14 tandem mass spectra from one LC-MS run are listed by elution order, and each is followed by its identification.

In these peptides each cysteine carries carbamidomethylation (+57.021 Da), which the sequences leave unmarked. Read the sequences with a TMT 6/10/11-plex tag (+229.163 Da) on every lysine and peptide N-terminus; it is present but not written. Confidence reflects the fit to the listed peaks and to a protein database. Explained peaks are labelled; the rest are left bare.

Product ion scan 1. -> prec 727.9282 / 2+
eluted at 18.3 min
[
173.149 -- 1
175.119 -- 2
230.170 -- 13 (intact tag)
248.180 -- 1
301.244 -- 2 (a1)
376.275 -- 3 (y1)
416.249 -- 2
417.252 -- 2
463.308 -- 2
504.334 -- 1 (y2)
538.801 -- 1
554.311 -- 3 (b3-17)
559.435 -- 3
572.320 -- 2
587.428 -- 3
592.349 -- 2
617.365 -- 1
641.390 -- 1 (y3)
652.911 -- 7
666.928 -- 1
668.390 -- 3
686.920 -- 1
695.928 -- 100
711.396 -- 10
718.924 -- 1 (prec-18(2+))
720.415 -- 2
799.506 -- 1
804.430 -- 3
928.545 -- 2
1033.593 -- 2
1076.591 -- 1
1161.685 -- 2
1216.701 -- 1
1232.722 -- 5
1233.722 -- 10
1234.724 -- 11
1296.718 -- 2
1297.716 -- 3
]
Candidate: VQNGSVHQK
ID confidence: fairly high
Close rivals: none in contention
Bond coverage: 3 of 8 | Neutral mass: 1453.842 Da

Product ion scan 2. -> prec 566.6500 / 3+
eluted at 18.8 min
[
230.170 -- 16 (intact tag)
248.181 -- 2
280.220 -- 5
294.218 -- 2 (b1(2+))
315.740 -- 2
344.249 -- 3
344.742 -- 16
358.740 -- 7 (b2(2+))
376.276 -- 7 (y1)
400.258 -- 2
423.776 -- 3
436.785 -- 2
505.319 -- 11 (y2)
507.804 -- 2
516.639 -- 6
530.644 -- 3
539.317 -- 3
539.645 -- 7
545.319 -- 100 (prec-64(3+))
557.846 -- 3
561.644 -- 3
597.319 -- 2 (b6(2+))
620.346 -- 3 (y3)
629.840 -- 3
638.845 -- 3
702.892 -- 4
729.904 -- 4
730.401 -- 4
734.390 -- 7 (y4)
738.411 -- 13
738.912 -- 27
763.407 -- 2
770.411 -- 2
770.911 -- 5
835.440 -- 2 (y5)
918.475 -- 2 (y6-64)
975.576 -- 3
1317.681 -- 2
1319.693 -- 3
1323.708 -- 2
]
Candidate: KEM[Oxidation]TNDEK
ID confidence: fairly high
Close rivals: none in contention
Bond coverage: 7 of 7 | Protein match: DNA topoisomerase 1 (Top1, Q04750) | Position in protein: 286-293 | Neutral mass: 1696.928 Da

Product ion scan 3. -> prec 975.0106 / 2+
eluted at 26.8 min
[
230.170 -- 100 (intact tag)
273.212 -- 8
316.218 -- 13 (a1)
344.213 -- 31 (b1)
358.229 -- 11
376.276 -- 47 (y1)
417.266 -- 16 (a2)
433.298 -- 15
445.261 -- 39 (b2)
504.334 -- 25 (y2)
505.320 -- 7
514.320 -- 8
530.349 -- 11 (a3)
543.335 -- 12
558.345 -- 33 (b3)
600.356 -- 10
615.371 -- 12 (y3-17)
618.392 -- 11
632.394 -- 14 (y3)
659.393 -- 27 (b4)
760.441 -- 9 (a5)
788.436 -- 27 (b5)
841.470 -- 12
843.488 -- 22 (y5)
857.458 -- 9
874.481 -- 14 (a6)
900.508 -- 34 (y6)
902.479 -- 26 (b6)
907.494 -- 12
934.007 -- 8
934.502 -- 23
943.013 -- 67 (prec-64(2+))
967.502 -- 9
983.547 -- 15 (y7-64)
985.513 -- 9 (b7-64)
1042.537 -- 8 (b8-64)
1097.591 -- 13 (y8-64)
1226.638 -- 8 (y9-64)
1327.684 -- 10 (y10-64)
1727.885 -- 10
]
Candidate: NTLTENM[Oxidation]GPNQQK
ID confidence: high
Close rivals: none in contention
Bond coverage: 11 of 12 | Protein match: E3 SUMO-protein ligase RanBP2 (Ranbp2, Q9ERU9) | Position in protein: 1103-1115 | Neutral mass: 1948.007 Da

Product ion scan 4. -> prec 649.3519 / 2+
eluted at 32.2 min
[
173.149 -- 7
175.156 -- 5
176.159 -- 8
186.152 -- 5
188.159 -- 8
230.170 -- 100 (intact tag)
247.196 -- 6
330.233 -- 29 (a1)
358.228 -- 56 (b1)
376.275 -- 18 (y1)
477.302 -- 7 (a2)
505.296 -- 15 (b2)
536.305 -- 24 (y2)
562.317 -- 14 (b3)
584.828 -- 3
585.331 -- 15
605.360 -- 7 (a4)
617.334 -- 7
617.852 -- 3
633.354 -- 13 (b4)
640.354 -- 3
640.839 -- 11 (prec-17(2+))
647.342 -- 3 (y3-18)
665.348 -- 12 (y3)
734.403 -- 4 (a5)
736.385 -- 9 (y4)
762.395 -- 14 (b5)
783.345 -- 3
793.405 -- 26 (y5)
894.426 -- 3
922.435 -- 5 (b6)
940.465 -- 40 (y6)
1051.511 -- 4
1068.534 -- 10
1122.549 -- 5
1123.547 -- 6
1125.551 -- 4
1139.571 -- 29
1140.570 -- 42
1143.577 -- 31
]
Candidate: QFGAECK
ID confidence: high
Close rivals: none in contention
Bond coverage: 6 of 6 | Neutral mass: 1296.689 Da

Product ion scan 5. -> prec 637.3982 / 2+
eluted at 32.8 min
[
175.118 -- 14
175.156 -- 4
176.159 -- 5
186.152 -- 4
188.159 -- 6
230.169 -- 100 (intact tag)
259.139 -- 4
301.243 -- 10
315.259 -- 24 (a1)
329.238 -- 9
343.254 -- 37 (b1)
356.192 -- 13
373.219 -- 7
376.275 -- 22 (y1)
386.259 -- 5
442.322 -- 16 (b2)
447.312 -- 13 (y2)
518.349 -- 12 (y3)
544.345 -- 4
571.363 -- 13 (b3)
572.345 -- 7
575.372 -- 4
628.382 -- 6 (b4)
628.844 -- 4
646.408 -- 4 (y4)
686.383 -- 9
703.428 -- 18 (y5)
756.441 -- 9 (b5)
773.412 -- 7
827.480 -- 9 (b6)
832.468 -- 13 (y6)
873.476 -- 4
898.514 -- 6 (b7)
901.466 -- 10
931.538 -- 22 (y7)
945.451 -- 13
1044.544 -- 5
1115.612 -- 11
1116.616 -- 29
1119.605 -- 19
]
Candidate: IVEGQAAK
ID confidence: high
Close rivals: none in contention
Bond coverage: 7 of 7 | Protein match: tRNA-splicing endonuclease subunit Sen34 (Tsen34, Q8BMZ5) | Position in protein: 116-123 | Neutral mass: 1272.782 Da
Looks chimeric with: VGWNSQPTR (2+), giving 175.118 y1 | 373.219 y3 | 386.259 b2 | 686.383 b4 | 773.412 b5 | 901.466 b6 | 945.451 y8

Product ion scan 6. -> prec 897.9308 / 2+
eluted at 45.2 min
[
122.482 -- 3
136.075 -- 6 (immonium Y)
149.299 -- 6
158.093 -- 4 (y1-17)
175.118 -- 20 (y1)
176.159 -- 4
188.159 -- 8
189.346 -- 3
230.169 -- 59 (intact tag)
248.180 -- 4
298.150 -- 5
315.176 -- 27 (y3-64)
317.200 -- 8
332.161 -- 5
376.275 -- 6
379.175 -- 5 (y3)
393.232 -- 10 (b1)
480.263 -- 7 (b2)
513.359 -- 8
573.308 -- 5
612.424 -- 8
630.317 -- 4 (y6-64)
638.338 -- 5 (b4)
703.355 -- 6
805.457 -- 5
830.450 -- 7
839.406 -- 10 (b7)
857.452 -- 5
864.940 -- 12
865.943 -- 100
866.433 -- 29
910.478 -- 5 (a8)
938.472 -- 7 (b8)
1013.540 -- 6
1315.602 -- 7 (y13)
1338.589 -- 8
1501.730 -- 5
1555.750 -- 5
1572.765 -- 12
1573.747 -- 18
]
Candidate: YSASGSGVYSLDM[Oxidation]GR
ID confidence: high
Close rivals: none in contention
Bond coverage: 7 of 14 | Protein match: SURP and G-patch domain-containing protein 2 (Sugp2, Q8CH09) | Position in protein: 60-74 | Neutral mass: 1793.847 Da

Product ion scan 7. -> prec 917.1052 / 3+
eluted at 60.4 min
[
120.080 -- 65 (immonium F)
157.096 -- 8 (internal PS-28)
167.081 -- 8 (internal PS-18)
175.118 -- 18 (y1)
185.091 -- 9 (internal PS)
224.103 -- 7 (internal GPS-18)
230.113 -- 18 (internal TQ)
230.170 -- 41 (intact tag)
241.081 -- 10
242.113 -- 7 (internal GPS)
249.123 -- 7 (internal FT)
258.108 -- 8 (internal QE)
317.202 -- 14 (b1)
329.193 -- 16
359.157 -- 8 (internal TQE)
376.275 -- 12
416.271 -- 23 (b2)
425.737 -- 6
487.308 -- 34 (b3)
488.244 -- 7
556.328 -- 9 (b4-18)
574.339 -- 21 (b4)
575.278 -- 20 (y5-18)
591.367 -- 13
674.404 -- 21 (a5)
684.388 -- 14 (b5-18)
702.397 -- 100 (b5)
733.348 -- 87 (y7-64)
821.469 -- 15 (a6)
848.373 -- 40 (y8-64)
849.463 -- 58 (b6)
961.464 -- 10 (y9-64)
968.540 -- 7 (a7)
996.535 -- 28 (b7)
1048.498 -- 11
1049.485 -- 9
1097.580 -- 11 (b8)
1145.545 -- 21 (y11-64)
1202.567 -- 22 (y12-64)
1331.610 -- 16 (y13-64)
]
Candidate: SVASQFFTQEEGPSIDGM[Oxidation]TTSER
ID confidence: fairly high
Close rivals: none in contention
Bond coverage: 9 of 22 | Protein match: Symplekin (Sympk, Q80X82) | Position in protein: 13-35 | Neutral mass: 2748.294 Da

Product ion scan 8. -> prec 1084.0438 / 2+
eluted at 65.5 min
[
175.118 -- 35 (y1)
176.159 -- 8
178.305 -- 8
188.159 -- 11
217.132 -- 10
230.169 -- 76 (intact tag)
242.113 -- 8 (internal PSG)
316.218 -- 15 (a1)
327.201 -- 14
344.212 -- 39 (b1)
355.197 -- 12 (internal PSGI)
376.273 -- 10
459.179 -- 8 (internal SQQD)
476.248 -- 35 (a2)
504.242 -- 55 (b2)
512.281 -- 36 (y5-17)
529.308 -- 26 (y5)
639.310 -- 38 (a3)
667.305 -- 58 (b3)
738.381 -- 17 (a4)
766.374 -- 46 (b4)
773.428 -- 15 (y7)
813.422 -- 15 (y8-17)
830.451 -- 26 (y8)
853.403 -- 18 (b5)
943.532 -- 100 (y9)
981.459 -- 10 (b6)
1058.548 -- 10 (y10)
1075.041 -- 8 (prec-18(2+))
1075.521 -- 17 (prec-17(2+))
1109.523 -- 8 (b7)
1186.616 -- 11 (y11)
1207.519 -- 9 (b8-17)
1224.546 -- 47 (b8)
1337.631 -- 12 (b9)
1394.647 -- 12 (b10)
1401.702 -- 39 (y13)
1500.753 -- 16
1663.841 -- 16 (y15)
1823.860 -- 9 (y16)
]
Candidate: NCYVSQQDLGPFPSGIR
ID confidence: high
Close rivals: none in contention
Bond coverage: 12 of 16 | Protein match: Sphingomyelin phosphodiesterase 2 (Smpd2, O70572) | Position in protein: 220-236 | Neutral mass: 2166.073 Da

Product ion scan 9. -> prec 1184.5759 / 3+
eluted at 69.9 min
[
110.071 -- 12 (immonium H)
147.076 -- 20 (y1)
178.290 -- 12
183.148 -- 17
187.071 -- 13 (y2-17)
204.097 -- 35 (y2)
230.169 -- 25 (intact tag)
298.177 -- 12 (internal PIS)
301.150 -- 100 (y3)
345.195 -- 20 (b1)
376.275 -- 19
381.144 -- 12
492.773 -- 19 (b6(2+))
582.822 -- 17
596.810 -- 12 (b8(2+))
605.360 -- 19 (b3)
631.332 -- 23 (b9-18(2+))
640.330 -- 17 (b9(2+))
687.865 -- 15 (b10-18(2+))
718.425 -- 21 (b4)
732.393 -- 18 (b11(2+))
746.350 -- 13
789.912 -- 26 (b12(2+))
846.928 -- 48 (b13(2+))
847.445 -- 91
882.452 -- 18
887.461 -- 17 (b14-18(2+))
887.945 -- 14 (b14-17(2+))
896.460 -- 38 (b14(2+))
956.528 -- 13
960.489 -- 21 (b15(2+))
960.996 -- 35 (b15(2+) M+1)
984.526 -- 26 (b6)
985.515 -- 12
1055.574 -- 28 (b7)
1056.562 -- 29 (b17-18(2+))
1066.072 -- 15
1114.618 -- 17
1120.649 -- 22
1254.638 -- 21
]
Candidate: DLFLEHAHSLADNVQPISTETTATNSDNPGQ
ID confidence: high
Close rivals: none in contention
Bond coverage: 15 of 30 | Protein match: CCAAT/enhancer-binding protein gamma (Cebpg, P53568) | Position in protein: 120-150 | Neutral mass: 3550.706 Da

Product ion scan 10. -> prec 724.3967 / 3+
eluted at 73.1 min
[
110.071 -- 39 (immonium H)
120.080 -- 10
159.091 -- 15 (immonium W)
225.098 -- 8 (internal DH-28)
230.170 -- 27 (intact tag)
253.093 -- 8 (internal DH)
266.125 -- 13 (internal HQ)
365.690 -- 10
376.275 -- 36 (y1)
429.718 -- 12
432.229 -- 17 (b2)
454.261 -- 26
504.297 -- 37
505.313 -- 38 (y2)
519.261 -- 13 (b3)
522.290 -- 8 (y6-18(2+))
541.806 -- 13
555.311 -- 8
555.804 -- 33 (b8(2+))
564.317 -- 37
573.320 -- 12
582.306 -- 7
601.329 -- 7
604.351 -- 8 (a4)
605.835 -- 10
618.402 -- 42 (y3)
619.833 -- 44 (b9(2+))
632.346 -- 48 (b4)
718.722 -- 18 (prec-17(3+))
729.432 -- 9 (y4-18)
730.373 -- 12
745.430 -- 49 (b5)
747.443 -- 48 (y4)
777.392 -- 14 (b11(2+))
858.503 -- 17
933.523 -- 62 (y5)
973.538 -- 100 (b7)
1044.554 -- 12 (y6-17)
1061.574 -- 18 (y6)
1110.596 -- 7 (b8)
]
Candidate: SDSLILDHQWELEK
ID confidence: high
Close rivals: none in contention
Bond coverage: 11 of 13 | Neutral mass: 2170.168 Da

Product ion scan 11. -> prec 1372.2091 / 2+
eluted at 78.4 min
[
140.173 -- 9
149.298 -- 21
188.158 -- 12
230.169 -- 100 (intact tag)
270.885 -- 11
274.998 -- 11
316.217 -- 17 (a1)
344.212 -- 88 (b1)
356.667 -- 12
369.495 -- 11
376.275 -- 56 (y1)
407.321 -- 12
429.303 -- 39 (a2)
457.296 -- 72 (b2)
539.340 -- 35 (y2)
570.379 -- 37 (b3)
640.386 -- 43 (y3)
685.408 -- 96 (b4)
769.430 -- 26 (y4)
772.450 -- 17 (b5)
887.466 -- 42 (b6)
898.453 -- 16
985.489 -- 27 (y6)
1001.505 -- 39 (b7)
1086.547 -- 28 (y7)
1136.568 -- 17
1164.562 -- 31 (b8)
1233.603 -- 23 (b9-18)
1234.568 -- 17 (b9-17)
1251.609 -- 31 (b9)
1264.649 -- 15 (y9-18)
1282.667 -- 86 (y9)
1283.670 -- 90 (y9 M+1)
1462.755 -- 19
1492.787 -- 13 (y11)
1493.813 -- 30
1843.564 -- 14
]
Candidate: NILDSDNYSPIPVTSEETYK
ID confidence: high
Close rivals: none in contention
Bond coverage: 16 of 19 | Protein match: Exocyst complex component 6B (Exoc6b, A6H5Z3) | Position in protein: 446-465 | Neutral mass: 2742.404 Da

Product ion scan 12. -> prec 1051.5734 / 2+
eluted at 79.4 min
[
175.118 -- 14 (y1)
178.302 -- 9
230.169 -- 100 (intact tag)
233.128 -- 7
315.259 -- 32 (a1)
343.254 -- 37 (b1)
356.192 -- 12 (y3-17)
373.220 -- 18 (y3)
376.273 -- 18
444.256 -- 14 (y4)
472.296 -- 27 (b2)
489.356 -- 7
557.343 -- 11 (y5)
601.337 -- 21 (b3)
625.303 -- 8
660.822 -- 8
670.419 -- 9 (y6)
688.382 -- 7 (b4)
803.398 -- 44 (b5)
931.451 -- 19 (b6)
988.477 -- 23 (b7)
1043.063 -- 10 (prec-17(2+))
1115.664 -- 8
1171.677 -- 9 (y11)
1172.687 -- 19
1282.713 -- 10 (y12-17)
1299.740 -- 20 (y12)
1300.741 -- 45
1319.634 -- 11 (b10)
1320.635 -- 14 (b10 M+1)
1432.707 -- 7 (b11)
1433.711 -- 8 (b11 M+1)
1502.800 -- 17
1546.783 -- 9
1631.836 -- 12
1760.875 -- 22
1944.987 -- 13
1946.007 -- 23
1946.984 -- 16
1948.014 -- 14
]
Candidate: IEESDQGPYAIILAPTR
ID confidence: high
Close rivals: none in contention
Bond coverage: 13 of 16 | Neutral mass: 2101.132 Da

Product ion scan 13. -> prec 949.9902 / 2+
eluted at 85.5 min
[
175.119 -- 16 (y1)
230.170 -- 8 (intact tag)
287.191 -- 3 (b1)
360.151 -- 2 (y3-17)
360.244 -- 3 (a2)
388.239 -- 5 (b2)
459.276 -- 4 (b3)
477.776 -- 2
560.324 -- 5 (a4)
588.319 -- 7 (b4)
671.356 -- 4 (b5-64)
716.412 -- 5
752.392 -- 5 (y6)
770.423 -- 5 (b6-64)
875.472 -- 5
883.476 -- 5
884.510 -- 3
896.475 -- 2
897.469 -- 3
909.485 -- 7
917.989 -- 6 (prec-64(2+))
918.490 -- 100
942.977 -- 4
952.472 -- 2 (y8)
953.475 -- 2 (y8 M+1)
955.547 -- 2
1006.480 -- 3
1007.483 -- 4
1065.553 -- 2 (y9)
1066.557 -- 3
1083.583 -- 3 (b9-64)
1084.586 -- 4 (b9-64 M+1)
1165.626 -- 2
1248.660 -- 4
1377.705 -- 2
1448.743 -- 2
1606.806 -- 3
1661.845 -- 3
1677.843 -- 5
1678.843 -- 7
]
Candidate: GTAEM[Oxidation]VLAELYVSDR
ID confidence: high
Close rivals: none in contention
Bond coverage: 8 of 14 | Protein match: Asparagine--tRNA ligase, cytoplasmic (Nars1, Q8BP47) | Position in protein: 8-22 | Neutral mass: 1897.966 Da

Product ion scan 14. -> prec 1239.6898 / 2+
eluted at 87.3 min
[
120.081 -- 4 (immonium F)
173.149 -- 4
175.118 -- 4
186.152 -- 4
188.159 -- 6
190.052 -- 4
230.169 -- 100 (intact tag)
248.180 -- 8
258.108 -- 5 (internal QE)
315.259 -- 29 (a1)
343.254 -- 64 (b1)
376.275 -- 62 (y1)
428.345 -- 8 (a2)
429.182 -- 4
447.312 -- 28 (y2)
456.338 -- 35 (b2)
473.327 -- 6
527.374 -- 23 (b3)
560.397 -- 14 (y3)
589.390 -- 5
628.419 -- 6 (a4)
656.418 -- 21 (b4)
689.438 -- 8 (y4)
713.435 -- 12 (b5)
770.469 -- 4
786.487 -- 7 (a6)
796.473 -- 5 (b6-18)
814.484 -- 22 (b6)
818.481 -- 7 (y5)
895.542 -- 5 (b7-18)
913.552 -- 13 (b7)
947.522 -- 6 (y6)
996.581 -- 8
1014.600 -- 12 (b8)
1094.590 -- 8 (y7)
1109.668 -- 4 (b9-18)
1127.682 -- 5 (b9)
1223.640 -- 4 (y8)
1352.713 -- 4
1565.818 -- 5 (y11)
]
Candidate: LIAEGTVTLQEFEEEIAK
ID confidence: high
Close rivals: none in contention
Bond coverage: 17 of 17 | Neutral mass: 2477.365 Da

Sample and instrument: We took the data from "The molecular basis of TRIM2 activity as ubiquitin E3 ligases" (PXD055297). Species listed for the study: Homo sapiens and Mus musculus. Sample conditions: method: TMT isobaric labelling, high pH reversed-phase fractionation, nanoLC-MS/MS DDA; fraction: fraction 11. The protein sample was treated with trypsin for digestion. The fragmentation method was HCD.